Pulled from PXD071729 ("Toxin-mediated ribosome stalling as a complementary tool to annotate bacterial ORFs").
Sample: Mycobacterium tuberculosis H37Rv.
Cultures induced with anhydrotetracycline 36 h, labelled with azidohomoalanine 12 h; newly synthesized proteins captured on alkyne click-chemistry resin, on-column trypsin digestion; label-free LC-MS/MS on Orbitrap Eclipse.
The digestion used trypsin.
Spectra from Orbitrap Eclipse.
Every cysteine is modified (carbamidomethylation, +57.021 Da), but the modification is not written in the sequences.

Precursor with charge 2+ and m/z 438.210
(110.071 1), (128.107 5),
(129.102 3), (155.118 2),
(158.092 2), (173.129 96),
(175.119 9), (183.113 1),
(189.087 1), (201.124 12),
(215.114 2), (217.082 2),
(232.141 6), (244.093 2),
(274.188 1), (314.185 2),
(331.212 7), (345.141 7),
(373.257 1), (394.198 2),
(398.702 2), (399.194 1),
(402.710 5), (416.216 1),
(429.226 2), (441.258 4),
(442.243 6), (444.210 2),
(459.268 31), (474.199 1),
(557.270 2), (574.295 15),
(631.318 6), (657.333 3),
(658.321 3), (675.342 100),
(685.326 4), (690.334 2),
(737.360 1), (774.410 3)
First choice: EDEEVVR
Estimated confidence: favoured, 70%
Other possibilities: HYDAVNR at M+1 - outside chance, 10%; something unlisted - outside chance, 20%
The evidence is split between these peptides.
Interpreted peaks (top candidate): 175.12 (y1); 274.19 (y2); 373.26 (y3); 158.09 (y1-NH3); 217.08 (a2)
Probable second peptide in the scan: TVTDQVGR (2+, m/z 438.23): 201.12 (b2); 232.14 (y2); 331.21 (y3); 459.27 (y4); 574.30 (y5); 675.34 (y6); 774.41 (y7)